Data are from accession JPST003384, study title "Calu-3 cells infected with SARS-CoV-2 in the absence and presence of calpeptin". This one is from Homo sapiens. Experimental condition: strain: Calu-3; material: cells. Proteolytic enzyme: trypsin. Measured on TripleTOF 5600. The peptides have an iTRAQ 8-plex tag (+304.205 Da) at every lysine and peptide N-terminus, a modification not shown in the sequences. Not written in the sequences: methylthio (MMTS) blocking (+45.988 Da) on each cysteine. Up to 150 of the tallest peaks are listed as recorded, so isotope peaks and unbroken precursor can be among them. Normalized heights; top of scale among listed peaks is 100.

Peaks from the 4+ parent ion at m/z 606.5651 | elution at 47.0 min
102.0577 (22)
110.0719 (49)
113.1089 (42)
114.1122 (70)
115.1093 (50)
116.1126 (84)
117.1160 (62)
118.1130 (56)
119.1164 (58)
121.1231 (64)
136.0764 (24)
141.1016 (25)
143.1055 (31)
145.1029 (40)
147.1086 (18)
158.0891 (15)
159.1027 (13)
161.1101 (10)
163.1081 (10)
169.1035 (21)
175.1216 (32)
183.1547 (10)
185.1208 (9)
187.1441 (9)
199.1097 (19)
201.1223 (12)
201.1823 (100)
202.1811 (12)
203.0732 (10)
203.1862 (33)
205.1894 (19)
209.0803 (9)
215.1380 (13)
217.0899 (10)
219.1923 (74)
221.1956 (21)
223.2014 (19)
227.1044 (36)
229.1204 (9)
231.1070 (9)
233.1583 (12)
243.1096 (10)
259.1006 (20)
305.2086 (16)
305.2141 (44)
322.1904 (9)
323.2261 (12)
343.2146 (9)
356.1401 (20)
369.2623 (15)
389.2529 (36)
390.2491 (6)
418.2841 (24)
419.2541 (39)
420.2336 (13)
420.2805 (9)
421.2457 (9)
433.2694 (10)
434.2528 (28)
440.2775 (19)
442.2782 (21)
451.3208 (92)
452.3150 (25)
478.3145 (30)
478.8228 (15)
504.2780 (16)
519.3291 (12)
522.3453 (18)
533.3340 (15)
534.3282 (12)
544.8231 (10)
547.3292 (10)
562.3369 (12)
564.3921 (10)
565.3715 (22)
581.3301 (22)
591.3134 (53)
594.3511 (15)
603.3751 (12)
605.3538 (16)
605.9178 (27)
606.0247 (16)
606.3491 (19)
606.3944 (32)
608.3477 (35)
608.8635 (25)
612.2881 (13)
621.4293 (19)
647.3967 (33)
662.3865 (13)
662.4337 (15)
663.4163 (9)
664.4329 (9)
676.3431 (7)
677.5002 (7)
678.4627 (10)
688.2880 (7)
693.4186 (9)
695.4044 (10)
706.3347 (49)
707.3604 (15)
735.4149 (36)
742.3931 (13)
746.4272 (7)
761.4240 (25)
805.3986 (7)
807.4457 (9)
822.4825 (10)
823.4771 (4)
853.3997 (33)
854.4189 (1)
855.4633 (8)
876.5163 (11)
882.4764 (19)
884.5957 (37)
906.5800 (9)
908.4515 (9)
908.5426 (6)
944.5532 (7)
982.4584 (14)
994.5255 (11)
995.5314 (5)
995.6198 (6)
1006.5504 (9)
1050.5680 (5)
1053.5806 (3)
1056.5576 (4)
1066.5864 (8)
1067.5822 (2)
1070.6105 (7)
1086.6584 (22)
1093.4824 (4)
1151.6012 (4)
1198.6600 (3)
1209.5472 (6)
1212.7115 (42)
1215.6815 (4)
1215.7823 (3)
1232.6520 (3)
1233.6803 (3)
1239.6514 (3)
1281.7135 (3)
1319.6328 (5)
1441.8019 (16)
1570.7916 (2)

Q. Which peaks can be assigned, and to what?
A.
y1 +R: 175.1216
y3 +TL: 389.2529
y4 +D: 504.2780
y5 +S: 591.3134
y6 +D: 706.3347
y7 +F: 853.3997
y8 +E: 982.4584
b1²⁺ +K: 369.2623
b2 +F: 884.5957
b3²⁺ +A: 478.3145
b4 +M: 1086.6584
b5 +E: 1215.6815
b5²⁺: 608.3477
b7 +PE: 1441.8019
y9-H2O: 1093.4824
b5-NH3: 1198.6600
b10-NH3²⁺: 908.4515
intact tag: 305.2141
tag reporter: 113.1089
tag reporter: 114.1122
tag reporter: 115.1093
tag reporter: 116.1126
tag reporter: 117.1160
tag reporter: 118.1130
tag reporter: 119.1164

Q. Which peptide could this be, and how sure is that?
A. KFAMEPEEFDSDTLR
Confidence: confident

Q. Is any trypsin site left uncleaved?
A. Number missed: 1, directly after K1.

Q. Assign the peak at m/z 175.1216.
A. What appears at m/z 175.1216 is y1, namely the last residue (R), charge 1+.